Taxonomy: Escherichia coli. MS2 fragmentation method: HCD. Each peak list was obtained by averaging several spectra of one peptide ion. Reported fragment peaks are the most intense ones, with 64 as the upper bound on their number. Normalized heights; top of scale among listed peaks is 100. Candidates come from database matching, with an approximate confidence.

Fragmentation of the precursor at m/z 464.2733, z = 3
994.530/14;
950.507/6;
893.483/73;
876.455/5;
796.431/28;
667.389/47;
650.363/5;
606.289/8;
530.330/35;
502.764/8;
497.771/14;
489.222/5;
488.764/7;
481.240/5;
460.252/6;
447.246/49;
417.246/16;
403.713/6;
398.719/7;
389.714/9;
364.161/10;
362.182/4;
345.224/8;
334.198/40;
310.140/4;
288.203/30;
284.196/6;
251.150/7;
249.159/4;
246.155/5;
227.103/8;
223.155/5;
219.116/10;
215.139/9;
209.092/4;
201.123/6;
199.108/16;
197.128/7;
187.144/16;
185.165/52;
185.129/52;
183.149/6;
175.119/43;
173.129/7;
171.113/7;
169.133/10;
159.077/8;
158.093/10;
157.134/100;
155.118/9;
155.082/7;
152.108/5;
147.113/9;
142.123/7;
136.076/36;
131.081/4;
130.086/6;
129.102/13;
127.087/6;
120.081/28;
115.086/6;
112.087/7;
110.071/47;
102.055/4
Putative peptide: ALVLTPEHLELR (prob. 99%)
Formula: C63H107N17O18
Share of listed intensity explained: 72%
Backbone bonds with an ion: 10 of 11
Organism: Escherichia coli
Order not fixed by the main ion series: A1-L2
Fragment matches:
y1: 175.12
y2: 288.20
y3: 417.25
y4: 530.33
y5: 667.39
y5^2: 334.20
y6: 796.43
y6^2: 398.72
y7: 893.48
y7^2: 447.25
y8: 994.53
y8^2: 497.77
b2: 185.13
b3: 284.20
y1-NH3: 158.09
y5-NH3: 650.36
y6-H2O^2: 389.71
y7-NH3: 876.46
y8-H2O^2: 488.76
a2: 157.13
int TP-CO: 171.11
int LT-CO: 187.14
int LT-H2O: 197.13
int TP: 199.11
int PE-H2O: 209.09
int LT: 215.14
int HL-CO: 223.16
int PE: 227.10
int HL: 251.15
int PEH: 364.16
int PEHLE: 606.29
imm E: 102.06
imm H: 110.07
imm R-NH3: 112.09